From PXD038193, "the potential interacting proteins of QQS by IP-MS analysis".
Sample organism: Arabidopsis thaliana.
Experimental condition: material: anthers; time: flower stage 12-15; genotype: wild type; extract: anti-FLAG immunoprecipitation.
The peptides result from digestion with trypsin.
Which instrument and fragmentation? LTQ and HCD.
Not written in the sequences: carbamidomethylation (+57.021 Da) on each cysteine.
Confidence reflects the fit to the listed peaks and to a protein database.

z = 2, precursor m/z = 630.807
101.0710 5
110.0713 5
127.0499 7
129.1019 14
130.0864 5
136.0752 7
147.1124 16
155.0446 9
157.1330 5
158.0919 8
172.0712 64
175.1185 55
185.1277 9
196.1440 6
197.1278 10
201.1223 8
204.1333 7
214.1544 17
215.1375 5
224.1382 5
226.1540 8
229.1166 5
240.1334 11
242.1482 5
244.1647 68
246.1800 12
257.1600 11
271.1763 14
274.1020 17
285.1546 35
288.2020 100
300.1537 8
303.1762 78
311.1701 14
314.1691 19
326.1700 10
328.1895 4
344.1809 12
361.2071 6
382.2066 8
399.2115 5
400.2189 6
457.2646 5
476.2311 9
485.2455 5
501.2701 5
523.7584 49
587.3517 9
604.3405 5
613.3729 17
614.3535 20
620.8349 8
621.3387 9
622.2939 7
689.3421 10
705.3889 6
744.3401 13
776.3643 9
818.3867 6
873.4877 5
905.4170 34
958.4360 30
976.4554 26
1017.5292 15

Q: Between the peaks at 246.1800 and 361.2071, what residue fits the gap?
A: Measured gap 115.0271 versus residue mass 115.0269: a match to aspartate (D).

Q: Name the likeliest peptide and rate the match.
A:
1) GNLASENVDDVK: 0.99

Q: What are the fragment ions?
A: y1-H2O 129.1019, y1-NH3 130.0864, y1 147.1124, b2-NH3 155.0446, b2 172.0712, y2 246.1800, a3 257.1600, b3 285.1546, y3-NH3 344.1809, y3 361.2071, y4 476.2311, prec-NH3²⁺ 622.2939, y6 689.3421, y7 818.3867, y8 905.4170, y9-H2O 958.4360, y9 976.4554